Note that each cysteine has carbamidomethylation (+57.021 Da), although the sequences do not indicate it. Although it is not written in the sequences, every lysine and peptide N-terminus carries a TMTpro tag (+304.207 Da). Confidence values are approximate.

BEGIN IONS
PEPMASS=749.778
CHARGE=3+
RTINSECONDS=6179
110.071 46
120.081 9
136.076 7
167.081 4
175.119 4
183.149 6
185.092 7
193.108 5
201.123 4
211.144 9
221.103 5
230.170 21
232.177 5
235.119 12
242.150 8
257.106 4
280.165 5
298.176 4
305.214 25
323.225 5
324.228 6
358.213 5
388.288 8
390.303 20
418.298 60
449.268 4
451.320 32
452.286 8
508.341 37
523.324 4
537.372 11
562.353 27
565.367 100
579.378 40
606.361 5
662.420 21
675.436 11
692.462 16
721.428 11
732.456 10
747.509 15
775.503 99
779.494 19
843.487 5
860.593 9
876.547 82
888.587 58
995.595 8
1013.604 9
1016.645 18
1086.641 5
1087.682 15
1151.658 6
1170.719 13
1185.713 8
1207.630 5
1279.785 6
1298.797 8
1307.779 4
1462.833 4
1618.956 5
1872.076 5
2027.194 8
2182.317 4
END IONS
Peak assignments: 451.32: y1 +K, 508.34: y2 +G, 579.38: y3 +A, 692.46: y4 +L, 779.49: y5 +S, 876.55: y6 +P, 1013.60: y7 +H, 418.30: b1 +L, 565.37: b2 +F, 662.42: b3 +P, 775.50: b4 +L, 888.59: b5 +I, 1016.65: b6 +Q, 1087.68: b7 +A, 562.35: y3-NH3, 675.44: y4-NH3, 995.60: y7-H2O, 1618.96: y13-CH4SO, 1170.72: b8-CH4SO, 1307.78: b9-CH4SO, 390.30: a1, 537.37: a2, 747.51: a4, 860.59: a5, 167.08: int(PS-H2O), 183.15: int(PL-CO), 185.09: int(PS), 201.12: int(SL), 211.14: int(PL), 235.12: int(HP), 242.15: int(IQ), 280.17: int(PSL-H2O), 298.18: int(PSL), 324.23: int(PLI), 358.21: int(FPL), 452.29: int(PLIQ), 523.32: int(PLIQA), 110.07: imm H, 120.08: imm F, 305.21: intact tag
Candidates, best first:
  LFPLIQAM[+15.9949]HPSLAGK - 0.99
Backbone bonds with an ion: 14 of 14
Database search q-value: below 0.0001
Species: Mus musculus
Neutral mass: 2246.312 Da
Residues whose order the peaks leave open: none

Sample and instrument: Sample from Mus musculus. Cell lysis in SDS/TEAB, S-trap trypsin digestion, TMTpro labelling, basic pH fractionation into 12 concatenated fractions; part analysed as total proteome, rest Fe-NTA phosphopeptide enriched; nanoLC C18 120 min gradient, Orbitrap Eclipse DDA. Recorded for this sample: material: chondrocytes; extract: total protein (unenriched); fraction: 05. Enzymatic digestion was performed using trypsin.